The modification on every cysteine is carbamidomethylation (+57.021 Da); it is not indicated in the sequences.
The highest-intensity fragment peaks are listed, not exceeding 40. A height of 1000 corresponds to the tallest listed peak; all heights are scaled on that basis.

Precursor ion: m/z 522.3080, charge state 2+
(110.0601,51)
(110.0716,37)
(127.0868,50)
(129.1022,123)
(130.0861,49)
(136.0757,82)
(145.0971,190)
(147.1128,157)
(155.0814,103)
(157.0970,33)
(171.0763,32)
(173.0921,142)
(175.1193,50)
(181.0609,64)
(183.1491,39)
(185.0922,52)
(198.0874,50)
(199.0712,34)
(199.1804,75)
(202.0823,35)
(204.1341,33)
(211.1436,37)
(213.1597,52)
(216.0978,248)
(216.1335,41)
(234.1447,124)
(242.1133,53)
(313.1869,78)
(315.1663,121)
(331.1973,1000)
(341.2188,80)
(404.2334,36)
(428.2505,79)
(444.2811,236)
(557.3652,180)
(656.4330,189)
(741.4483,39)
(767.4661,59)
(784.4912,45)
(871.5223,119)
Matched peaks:
| m/z | ion |
|---|---|
| 147.1128 | y1 |
| 234.1447 | y2 |
| 331.1973 | y3 |
| 444.2811 | y4 |
| 557.3652 | y5 |
| 656.4330 | y6 |
| 784.4912 | y7 |
| 871.5223 | y8 |
| 173.0921 | b2 |
| 129.1022 | y1-H2O |
| 130.0861 | y1-NH3 |
| 216.1335 | y2-H2O |
| 313.1869 | y3-H2O |
| 767.4661 | y7-NH3 |
| 155.0814 | b2-H2O |
| 242.1133 | b3-H2O |
| 145.0971 | a2 |
| 157.0970 | internal-PS-CO |
| 183.1491 | internal-LP-CO |
| 185.0922 | internal-PS |
| 198.0874 | internal-SQ-H2O |
| 211.1436 | internal-LP |
| 213.1597 | internal-VL |
| 216.0978 | internal-SQ |
| 315.1663 | internal-SQV |
| 341.2188 | internal-QVL |
| 428.2505 | internal-SQVL |
Match: ATSQVLLPSK - 0.99
Elemental formula: C46H82N12O15 | Calculated mass: 1042.6023 Da | Mass error: -0.8 ppm | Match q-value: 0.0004 | Precursor neutral mass: 1042.601 Da | Residues whose order the peaks leave open: A1-T2

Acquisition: Sample: Homo sapiens. The proteins were cleaved with trypsin. Acquired on Q Exactive HF.